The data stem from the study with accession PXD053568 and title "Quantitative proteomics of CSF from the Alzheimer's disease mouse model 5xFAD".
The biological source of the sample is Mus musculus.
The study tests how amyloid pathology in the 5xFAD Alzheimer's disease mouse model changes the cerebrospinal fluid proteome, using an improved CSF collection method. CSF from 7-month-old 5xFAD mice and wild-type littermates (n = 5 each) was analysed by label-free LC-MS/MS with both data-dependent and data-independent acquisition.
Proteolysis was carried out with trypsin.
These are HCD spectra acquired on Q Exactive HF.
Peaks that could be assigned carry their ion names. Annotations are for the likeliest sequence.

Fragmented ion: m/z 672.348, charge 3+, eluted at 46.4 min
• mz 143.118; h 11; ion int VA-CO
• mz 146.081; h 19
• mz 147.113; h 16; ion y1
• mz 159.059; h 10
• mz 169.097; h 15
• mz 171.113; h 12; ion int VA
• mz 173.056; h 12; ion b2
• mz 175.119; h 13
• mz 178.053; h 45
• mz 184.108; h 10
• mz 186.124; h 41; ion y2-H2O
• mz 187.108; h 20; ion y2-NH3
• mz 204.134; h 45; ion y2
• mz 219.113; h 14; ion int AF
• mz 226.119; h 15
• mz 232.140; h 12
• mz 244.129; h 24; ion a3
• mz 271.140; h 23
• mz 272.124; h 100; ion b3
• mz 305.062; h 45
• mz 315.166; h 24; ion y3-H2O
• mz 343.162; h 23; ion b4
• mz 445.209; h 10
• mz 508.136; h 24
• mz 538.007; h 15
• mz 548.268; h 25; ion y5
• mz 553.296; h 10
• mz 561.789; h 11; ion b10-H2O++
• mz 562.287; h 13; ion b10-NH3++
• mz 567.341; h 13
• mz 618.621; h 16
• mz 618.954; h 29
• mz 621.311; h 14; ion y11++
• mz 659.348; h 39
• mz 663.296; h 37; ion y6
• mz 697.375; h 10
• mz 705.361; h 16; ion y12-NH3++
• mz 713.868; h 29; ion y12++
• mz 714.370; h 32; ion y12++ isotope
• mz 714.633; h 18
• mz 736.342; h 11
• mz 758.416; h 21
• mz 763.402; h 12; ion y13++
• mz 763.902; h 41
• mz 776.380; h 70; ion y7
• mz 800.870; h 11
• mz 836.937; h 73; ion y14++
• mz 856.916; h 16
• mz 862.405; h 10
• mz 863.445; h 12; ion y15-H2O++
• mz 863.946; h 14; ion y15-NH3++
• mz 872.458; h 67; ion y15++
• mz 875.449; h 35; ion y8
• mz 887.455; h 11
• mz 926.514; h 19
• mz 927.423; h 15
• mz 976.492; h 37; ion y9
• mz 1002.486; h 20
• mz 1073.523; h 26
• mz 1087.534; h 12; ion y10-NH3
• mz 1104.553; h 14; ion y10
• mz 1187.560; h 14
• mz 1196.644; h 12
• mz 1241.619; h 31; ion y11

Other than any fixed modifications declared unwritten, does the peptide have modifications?
Reportable modification: yes; carbamidomethylation on K7.

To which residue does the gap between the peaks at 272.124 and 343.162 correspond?
Gap of 71.038 observed, consistent with residue mass 71.037 for alanine (A).

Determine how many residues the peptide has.
Peptide length = 18 residues.

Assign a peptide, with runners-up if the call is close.
GDVAFVK[Carbamidomethyl]HQTVLDNTEGK
Estimated confidence: very likely